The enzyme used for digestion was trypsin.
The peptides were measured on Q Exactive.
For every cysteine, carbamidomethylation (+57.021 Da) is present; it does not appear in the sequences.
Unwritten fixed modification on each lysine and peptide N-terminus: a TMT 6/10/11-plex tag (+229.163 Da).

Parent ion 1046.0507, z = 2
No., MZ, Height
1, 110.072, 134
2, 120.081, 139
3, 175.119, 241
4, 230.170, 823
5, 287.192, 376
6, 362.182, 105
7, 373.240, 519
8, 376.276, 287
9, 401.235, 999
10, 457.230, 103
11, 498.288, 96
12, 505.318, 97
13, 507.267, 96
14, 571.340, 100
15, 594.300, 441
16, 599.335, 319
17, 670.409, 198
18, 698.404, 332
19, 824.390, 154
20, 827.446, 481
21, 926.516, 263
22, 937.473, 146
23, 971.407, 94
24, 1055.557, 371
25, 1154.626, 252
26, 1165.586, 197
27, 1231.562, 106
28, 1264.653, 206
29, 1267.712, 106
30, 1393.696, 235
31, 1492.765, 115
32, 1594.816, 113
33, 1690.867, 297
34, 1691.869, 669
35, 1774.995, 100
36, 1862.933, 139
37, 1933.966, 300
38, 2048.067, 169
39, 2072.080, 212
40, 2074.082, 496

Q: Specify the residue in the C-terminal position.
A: Arginine, i.e. R.

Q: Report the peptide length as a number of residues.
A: Length: 18 residues.

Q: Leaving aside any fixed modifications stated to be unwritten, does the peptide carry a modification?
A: No.

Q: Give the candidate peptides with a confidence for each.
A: GNPTVEVEVLTESGAFGR
Confidence: near certain, 99%

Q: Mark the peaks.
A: imm(F) at 120.08, y1 at 175.12, whole tag at 230.17, b1 at 287.19, y3-17 at 362.18, a2 at 373.24, b2 at 401.24, internal VEVE at 457.23, b3 at 498.29, y5 at 507.27, a4 at 571.34, y6 at 594.30, b4 at 599.34, a5 at 670.41, b5 at 698.40, y8 at 824.39, b6 at 827.45, b7 at 926.52, y9 at 937.47, b8 at 1055.56, b9 at 1154.63, y11 at 1165.59, y12 at 1264.65, b10 at 1267.71, y13 at 1393.70, y14 at 1492.77, y16 at 1690.87

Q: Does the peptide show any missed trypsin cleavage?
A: It has none.

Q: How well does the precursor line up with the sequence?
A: The error is +1.0 ppm, given a calculated m/z of 1046.0496.